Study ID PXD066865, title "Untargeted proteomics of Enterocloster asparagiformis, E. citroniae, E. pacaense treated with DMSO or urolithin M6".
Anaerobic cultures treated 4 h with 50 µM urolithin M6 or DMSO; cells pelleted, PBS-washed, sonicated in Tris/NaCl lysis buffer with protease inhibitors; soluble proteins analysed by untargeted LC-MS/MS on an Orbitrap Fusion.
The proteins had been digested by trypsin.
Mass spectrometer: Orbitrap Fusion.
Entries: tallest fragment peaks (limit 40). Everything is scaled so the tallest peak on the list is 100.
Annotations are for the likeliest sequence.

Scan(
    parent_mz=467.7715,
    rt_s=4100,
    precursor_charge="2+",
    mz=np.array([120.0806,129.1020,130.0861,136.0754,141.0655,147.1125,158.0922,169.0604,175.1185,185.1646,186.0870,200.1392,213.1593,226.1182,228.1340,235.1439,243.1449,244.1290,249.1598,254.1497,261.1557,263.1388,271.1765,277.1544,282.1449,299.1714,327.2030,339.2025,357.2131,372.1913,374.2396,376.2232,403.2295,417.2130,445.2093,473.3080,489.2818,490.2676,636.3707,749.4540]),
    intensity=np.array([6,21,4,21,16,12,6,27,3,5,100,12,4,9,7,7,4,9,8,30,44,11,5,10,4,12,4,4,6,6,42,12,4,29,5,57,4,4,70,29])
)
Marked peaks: y(1) 147.1125, y(2) 261.1557, y(3) 374.2396, y(4) 473.3080, y(5) 636.3707, y(6) 749.4540, b(2) 186.0870, b(3) 299.1714, y(1)-H2O 129.1020, y(1)-NH3 130.0861, y(2)-H2O 243.1449, y(2)-NH3 244.1290, y(3)-NH3 357.2131, b(2)-NH3 169.0604, b(3)-NH3 282.1449, b(4)-NH3 445.2093, a(2) 158.0922, a(3) 271.1765, int VL-CO 185.1646, int NI-CO 200.1392, int VL 213.1593, int NI 228.1340, int YV-CO 235.1439, int IY-CO 249.1598, int YV 263.1388, int IY 277.1544, int VLN 327.2030, int IYV 376.2232, int NIYV 490.2676, imm Y 136.0754
Peptide call: ANIYVLNK, probability 99%
PTMs: none
Calculated monoisotopic mass: 933.5284 Da
Intensity explained: 83%
Cleavages seen: 6 of 7
From protein: ABC transporter, substrate-binding protein, family 5 (CLOSTASPAR_00787, C0CUY6)
Position in protein: 528-535
Neutral mass: 933.528 Da